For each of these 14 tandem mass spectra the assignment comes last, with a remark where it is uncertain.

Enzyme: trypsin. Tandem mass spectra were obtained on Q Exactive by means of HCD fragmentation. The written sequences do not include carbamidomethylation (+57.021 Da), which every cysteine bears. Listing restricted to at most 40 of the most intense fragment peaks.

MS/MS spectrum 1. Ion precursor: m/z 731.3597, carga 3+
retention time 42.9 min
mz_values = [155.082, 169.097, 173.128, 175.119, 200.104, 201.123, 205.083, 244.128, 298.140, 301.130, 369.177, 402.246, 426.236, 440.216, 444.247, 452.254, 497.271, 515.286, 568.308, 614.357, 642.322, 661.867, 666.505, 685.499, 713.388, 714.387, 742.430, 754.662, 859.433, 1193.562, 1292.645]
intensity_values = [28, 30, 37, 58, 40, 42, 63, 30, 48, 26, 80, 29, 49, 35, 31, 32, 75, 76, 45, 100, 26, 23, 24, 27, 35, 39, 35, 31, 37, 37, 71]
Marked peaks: 169.097 -> internal-PA, 173.128 -> a2, 200.104 -> internal-AQ, 201.123 -> b2, 205.083 -> y2, 244.128 -> internal-DK, 298.140 -> b3-H2O, 369.177 -> internal-PAEA, 426.236 -> b4-H2O, 440.216 -> internal-PAEAA, 444.247 -> b4, 497.271 -> b5-H2O, 515.286 -> b5, 614.357 -> b6, 859.433 -> b16^2+, 1193.562 -> b11, 1292.645 -> b12
Rank 1: VTDKAVSYEEAVKPAEAAQAD (prob. 0.90)

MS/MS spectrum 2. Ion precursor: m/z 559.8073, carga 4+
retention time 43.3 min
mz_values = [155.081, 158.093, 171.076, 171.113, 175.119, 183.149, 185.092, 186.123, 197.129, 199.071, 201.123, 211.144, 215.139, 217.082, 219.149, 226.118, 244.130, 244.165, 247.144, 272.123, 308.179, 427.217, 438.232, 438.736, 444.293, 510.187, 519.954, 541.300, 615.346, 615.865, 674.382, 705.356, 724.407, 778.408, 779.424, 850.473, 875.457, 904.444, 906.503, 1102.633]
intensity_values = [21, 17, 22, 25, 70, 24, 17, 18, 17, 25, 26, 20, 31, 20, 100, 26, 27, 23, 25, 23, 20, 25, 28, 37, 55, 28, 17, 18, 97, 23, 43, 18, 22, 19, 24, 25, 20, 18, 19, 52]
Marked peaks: none
Rank 1: not identified

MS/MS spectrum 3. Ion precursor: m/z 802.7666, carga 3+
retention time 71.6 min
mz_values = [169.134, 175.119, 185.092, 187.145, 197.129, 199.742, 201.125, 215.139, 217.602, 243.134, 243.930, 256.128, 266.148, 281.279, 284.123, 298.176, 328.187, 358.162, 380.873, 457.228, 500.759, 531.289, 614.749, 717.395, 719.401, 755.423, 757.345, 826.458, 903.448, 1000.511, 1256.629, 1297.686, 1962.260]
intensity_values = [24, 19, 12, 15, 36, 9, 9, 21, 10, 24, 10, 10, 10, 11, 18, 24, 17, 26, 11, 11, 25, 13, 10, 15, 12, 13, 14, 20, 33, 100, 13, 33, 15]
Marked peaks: none
Rank 1: none found

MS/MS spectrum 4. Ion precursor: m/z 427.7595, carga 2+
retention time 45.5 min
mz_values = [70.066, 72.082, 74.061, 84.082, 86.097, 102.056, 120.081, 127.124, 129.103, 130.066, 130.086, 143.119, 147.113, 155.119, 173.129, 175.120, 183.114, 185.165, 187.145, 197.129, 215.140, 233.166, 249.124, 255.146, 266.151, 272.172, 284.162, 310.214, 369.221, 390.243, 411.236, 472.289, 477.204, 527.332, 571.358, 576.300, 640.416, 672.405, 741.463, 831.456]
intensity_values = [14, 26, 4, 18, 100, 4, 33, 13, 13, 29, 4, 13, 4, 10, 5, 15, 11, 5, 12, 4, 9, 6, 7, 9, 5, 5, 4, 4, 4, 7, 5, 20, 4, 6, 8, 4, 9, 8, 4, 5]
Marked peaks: 70.066 -> imm(P), 72.082 -> imm(V), 86.097 -> imm(L/I), 175.120 -> y1, 185.165 -> a2, 255.146 -> y2-NH3, 272.172 -> y2, 369.221 -> y7-H2O^2+, 527.332 -> y5
Rank 1: VIDAALPR (prob. 0.40)

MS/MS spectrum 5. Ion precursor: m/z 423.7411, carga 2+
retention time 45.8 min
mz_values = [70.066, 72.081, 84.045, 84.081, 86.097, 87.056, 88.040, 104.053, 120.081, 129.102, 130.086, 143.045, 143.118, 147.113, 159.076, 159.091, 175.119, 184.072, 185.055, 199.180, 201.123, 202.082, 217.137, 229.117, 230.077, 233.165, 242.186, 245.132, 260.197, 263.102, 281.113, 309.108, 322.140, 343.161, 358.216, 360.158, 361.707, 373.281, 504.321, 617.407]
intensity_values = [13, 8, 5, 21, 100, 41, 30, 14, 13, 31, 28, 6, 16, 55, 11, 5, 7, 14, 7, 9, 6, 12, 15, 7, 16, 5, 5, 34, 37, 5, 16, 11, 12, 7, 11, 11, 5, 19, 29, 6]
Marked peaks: 84.081 -> imm(K-NH3), 86.097 -> imm(L/I), 87.056 -> a1, 88.040 -> imm(D), 104.053 -> imm(M), 129.102 -> y1-H2O, 130.086 -> y1-NH3, 147.113 -> y1, 201.123 -> internal-LD-CO, 217.137 -> internal-MI-CO, 229.117 -> internal-LD, 242.186 -> y2-H2O, 245.132 -> internal-MI, 260.197 -> y2, 343.161 -> b3, 358.216 -> internal-MIL, 360.158 -> internal-LDM, 373.281 -> y3, 504.321 -> y4
Rank 1: NLDMILK (prob. 0.50); NDLMILK (prob. 0.15)
The order of two neighbouring residues is in doubt.

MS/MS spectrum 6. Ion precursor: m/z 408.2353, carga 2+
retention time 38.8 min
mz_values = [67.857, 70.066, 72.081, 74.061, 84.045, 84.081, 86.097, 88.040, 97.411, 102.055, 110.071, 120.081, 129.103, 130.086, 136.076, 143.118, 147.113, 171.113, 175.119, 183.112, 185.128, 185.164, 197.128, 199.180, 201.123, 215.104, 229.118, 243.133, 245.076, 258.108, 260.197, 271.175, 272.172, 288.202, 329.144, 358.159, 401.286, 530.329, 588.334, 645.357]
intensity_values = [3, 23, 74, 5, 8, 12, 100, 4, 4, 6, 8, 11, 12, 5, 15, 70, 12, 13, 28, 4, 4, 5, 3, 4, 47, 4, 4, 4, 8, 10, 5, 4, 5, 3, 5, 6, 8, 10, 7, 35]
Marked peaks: 72.081 -> imm(V), 84.045 -> imm(E-H2O), 86.097 -> imm(L/I), 88.040 -> imm(D), 102.055 -> imm(E), 143.118 -> a2, 171.113 -> b2, 175.119 -> y1, 215.104 -> internal-VD, 243.133 -> internal-EL, 245.076 -> internal-DE, 271.175 -> y2-NH3, 288.202 -> y2, 358.159 -> internal-DEL, 401.286 -> y3, 530.329 -> y4, 645.357 -> y5
Rank 1: AVDELLR (prob. 0.85)

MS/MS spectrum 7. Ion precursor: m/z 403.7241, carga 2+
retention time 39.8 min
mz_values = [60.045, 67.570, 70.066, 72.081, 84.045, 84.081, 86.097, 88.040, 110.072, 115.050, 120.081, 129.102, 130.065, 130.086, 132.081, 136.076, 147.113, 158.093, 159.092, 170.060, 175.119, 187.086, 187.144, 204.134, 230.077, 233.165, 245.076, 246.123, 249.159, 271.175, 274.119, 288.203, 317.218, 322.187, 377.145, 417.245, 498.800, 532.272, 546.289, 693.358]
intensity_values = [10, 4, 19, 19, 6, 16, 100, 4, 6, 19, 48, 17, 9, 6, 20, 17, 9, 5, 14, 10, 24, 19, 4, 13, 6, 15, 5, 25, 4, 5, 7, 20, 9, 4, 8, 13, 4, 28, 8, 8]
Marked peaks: 84.081 -> imm(K-NH3), 86.097 -> imm(L/I), 88.040 -> imm(D), 120.081 -> imm(F), 129.102 -> y1-H2O, 130.086 -> y1-NH3, 147.113 -> y1, 204.134 -> y2, 233.165 -> a2, 317.218 -> y3, 377.145 -> internal-FND, 546.289 -> y5, 693.358 -> y6
Rank 1: LFNDLGK (prob. 0.85)

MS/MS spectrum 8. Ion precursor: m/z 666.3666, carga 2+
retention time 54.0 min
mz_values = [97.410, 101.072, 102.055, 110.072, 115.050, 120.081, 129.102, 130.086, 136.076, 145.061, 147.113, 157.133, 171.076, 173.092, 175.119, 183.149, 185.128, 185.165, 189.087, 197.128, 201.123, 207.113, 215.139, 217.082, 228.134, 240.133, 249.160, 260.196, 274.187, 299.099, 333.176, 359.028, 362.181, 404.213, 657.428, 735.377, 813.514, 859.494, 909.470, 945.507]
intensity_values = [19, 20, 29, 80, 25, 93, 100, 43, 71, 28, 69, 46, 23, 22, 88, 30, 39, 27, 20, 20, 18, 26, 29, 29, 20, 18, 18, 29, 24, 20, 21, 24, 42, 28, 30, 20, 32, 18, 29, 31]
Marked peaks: 115.050 -> b2, 129.102 -> y1-H2O, 130.086 -> y1-NH3, 147.113 -> y1, 260.196 -> y2, 299.099 -> b4-H2O, 657.428 -> y7, 813.514 -> y9
Rank 1: GGSDTTGVALAAALK (prob. 0.70)

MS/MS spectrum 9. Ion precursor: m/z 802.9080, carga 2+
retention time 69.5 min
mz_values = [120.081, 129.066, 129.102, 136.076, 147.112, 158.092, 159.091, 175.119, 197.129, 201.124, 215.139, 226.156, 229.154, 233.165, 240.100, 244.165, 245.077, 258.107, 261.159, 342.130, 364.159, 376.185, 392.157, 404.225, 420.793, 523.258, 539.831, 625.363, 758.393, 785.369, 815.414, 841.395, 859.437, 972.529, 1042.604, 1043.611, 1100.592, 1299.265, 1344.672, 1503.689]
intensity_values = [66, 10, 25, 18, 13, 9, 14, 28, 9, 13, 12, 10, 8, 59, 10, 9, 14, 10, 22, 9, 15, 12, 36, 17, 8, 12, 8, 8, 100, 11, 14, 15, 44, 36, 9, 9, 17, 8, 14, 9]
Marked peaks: none
Rank 1: unidentified

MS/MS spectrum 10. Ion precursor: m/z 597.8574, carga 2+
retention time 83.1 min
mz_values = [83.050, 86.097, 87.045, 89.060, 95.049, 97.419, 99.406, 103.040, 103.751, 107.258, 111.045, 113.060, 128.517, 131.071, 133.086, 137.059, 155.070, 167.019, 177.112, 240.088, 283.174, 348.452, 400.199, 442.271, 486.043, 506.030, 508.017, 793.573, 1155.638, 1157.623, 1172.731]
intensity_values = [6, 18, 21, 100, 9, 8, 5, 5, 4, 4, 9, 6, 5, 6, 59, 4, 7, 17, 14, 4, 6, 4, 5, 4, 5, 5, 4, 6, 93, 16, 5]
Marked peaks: none
Rank 1: no confident match

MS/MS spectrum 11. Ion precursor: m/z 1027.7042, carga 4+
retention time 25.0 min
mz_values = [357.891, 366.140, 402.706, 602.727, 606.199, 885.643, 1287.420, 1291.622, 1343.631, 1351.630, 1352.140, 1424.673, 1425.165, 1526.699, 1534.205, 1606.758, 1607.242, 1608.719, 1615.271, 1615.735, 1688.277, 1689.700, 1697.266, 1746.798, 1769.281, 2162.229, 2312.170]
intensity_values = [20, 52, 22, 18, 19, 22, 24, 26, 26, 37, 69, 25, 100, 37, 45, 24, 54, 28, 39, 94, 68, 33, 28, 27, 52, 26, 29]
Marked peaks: none
Rank 1: no confident match

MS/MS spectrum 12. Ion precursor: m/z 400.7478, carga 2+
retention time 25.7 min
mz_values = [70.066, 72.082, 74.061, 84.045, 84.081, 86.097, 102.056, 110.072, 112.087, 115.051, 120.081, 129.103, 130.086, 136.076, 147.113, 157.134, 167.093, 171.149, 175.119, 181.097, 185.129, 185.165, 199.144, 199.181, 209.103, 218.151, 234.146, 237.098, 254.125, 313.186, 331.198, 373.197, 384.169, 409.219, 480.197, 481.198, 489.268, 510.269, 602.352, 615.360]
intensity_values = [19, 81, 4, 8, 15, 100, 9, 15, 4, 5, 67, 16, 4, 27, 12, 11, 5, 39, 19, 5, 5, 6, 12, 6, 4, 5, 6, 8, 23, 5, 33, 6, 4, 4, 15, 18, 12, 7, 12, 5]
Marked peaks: 70.066 -> imm(P), 72.082 -> imm(V), 84.081 -> imm(K-NH3), 86.097 -> imm(L/I), 129.103 -> y1-H2O, 130.086 -> y1-NH3, 147.113 -> y1, 171.149 -> a2, 199.144 -> b2, 234.146 -> y2, 313.186 -> y3-H2O, 331.198 -> y3, 489.268 -> y5, 602.352 -> y6
Rank 1: VVISAPSK (prob. 0.80)

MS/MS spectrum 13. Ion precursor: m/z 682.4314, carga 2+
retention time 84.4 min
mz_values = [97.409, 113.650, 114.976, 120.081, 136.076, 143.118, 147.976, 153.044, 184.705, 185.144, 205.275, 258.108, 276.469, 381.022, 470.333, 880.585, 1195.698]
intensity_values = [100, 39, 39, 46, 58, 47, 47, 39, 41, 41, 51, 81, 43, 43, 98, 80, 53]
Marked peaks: 258.108 -> b3, 470.333 -> y4, 880.585 -> y8
Rank 1: EAGLIPTLVPLIK (prob. 0.65)

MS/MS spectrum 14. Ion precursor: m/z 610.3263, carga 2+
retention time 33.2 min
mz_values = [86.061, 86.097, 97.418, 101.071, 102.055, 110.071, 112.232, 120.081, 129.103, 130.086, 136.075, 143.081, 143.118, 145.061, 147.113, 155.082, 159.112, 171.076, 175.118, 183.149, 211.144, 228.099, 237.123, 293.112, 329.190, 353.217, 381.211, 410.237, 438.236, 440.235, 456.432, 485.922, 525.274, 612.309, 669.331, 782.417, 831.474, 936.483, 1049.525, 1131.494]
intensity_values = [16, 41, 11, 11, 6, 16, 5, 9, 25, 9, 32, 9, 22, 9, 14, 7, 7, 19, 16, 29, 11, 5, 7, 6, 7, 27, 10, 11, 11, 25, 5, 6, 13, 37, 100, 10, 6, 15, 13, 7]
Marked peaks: none
Rank 1: unidentified